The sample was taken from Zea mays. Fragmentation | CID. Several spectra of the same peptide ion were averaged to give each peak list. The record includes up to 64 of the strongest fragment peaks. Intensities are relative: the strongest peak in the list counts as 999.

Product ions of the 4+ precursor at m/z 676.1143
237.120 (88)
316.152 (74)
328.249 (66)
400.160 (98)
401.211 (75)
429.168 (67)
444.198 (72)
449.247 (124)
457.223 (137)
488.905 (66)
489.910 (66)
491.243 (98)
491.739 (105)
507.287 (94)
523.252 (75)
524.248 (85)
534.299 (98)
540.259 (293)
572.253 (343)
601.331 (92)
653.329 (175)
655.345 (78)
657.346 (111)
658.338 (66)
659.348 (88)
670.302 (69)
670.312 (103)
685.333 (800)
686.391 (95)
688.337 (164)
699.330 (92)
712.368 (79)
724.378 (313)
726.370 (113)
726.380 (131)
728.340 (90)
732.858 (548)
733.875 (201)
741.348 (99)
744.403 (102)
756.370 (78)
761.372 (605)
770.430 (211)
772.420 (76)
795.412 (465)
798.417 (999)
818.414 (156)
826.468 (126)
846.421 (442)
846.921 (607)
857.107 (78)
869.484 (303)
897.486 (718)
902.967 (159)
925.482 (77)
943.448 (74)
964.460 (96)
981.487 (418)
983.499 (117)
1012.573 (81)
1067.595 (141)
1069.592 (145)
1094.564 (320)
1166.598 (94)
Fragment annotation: b8^2 at 449.247, y14^3 at 488.905, y9^2 at 491.243, y9^2 iso1 at 491.739, b10^2 at 534.299, y5 at 540.259, b5 at 572.253, y6 at 653.329, a6 at 657.346, a6 iso1 at 658.338, internal PDSALW at 670.312, b6 at 685.333, y7 at 724.378, y14^2 at 732.858, y15^2 at 761.372, a7 at 770.430, y8 at 795.412, b7 at 798.417, y17^2 at 846.421, y17^2 iso1 at 846.921, a8 at 869.484, b8 at 897.486, y18^2 at 902.967, y9-NH3 at 964.460, y9 at 981.487, b10 at 1067.595, y10 at 1094.564
Leading candidate: RAPC(cam)SLLVLGLGPDSALWAALNHGGR
P(correct): 99%
Backbone bonds with an ion: 14 of 25; Order not fixed by the main ion series: R1-S5, P13-A16, N22-R26